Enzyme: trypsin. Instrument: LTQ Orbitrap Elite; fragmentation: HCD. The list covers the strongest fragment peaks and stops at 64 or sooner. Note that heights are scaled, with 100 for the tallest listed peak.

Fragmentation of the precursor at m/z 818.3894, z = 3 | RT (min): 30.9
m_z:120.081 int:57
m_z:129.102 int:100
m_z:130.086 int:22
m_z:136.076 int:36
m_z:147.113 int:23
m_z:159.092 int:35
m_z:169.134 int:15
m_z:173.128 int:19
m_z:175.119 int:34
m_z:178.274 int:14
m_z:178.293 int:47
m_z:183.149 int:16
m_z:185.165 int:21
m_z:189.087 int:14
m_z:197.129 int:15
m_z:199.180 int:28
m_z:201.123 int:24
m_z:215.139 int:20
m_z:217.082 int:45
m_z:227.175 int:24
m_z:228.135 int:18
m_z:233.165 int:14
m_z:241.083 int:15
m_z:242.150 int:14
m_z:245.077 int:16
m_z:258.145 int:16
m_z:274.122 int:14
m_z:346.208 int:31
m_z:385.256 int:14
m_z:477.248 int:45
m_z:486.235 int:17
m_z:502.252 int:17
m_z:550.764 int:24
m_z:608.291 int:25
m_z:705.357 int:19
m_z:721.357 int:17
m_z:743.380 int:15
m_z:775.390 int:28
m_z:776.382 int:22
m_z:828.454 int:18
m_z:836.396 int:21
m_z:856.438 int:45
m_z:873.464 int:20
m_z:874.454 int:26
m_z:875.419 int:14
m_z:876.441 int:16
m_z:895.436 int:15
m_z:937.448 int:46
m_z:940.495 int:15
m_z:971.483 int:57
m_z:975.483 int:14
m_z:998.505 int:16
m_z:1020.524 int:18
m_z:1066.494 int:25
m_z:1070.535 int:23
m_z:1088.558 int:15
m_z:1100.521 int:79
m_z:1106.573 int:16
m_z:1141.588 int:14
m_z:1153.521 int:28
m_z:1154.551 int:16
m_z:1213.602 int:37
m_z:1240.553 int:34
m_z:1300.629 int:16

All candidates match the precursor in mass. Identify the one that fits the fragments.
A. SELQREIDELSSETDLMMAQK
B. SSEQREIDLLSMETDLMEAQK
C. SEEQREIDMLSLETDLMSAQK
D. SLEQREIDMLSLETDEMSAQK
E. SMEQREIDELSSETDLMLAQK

The answer is A, SELQREIDELSSETDLMMAQK.

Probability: 99%
Peak identities: y1 = 147.113; y3 = 346.208; y4 = 477.248; y5 = 608.291; y7 = 836.396; y8 = 937.448; y9 = 1066.494; y10 = 1153.521; y11 = 1240.553; b2 = 217.082; b8 = 971.483; b8²⁺ = 486.235; b9 = 1100.521; b9²⁺ = 550.764; b10 = 1213.602; b11 = 1300.629; y1-H2O = 129.102; y1-NH3 = 130.086; y2-NH3 = 258.145; a2 = 189.087; int(LS-CO) = 173.128; int(LS) = 201.123; int(LQ) = 242.150; int(DE) = 245.077